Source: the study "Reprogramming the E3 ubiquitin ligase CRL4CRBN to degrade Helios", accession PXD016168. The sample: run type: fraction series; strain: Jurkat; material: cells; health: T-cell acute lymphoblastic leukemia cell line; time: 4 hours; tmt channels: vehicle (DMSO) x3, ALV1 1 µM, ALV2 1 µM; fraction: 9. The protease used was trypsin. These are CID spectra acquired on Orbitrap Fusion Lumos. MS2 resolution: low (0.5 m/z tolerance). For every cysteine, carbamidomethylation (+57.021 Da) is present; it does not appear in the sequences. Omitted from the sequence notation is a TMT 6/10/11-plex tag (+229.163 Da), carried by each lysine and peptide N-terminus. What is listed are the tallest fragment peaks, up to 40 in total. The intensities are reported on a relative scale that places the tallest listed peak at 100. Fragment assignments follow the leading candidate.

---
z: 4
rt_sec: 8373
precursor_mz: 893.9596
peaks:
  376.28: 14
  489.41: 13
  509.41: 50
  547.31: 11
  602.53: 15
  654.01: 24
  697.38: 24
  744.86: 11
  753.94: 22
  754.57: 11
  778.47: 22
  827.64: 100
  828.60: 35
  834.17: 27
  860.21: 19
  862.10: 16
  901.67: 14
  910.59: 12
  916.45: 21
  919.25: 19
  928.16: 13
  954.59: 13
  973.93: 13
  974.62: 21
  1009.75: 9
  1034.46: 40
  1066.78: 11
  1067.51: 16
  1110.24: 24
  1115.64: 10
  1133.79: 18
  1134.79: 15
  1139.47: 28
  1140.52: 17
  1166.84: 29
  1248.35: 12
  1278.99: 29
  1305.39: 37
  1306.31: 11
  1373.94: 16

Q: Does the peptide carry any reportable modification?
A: Nope.

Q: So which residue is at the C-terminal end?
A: Lysine [K].

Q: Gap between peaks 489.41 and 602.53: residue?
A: Measured gap 113.12 versus residue mass 113.08: a match to leucine or isoleucine (L/I).

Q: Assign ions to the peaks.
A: {"376.28": "y1", "489.41": "y2", "602.53": "y3", "827.64": "y5", "778.47": "y11^2+", "860.21": "y12^2+", "910.59": "y13^2+", "1034.46": "y15^2+", "1278.99": "y19^2+", "509.41": "b4^2+", "654.01": "b6^2+", "697.38": "b7^2+", "753.94": "b8^2+", "834.17": "b9^2+", "928.16": "b11^2+", "1009.75": "b12^2+", "1110.24": "b14^2+", "1166.84": "b15^2+", "1248.35": "b16^2+", "1305.39": "b17^2+", "1373.94": "b18^2+", "916.45": "b18^3+", "901.67": "y13-18^2+", "828.60": "y5 M+1"}

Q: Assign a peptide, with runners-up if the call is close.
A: EKWDCESICSTYSNLYNHPQLIK, probability 0.99

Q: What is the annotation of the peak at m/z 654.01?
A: m/z: 654.01 | Ion: b6^2+ | Description: the first 6 residues (EKWDCE), charge 2+

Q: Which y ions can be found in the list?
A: y1, y2, y3, y5, y11, y12, y13, y15 and y19.

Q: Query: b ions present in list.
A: b4, b6, b7, b8, b9, b11, b12, b14, b15, b16, b17 and b18.